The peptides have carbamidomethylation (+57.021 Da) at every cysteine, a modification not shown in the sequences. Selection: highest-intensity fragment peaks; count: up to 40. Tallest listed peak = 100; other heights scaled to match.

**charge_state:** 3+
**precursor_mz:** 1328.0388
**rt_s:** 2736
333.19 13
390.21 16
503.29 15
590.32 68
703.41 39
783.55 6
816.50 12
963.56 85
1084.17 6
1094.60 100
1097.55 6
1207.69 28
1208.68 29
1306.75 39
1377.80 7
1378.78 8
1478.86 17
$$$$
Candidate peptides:
- VFTIANFFSSNHDFITGFFVVLTAVLMFLISLGASR: 90%
Modified residues: none; Calculated monoisotopic mass: 3981.0903 Da; Cleavages seen: 11 of 35; Source protein: ATP synthase subunit a (atpB, P56085); Protein's organism: Helicobacter pylori
Peak labels:
333.19: y3
390.21: y4
503.29: y5
590.32: y6
703.41: y7
816.50: y8
963.56: y9
1094.60: y10
1207.69: y11
1306.75: y12
1377.80: y13

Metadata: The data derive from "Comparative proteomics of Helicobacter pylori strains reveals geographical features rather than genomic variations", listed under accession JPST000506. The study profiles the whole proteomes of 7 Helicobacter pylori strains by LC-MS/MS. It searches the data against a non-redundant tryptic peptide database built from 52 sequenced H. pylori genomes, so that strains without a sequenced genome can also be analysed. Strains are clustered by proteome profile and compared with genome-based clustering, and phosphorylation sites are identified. The sample: organism: Helicobacter pylori. The peptides come from proteins digested with trypsin.